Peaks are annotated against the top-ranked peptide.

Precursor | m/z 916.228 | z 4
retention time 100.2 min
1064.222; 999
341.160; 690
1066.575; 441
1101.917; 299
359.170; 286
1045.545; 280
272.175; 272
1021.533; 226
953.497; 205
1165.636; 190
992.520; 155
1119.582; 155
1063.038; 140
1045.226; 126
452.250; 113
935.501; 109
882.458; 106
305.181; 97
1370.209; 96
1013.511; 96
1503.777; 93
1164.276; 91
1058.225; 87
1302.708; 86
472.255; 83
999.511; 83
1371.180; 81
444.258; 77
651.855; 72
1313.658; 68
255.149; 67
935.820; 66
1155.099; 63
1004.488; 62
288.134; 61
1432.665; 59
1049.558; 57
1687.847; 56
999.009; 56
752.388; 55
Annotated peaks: 305.18 = y3+ +ASK, 452.25 = y4+ +F, 882.46 = y8+, 953.50 = y9+ +A, 1066.58 = y10+ +L, 1165.64 = y11+ +V, 1302.71 = y12+ +H, 651.86 = y12++, 1503.78 = y14+ +NS, 752.39 = y14++, 992.52 = y27+++, 1021.53 = y28+++ +S, 1064.22 = y30+++ +GA, 1101.92 = y31+++ +I, 359.17 = b3+ +ATW, 472.26 = b4+ +I, 1049.56 = y10-NH3+, 341.16 = b3-H2O+, 444.26 = a4+, 288.13 = int TW
Candidate: ATWIGASGDQTFLRIDEALINSHVLATSEIFASK, fairly high, 90%
Modified residues: none; Monoisotopic mass: 3660.8788 Da; From protein: E3 ubiquitin-protein ligase MYCBP2 (Mycbp2, Q7TPH6); Location: 1051-1084; Precursor neutral mass: 3660.883 Da

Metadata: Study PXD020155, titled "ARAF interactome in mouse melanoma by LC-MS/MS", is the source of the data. The sample material stems from Mus musculus. Cleavage enzyme: trypsin. Fragmentation by HCD; spectra measured on Q Exactive HF-X.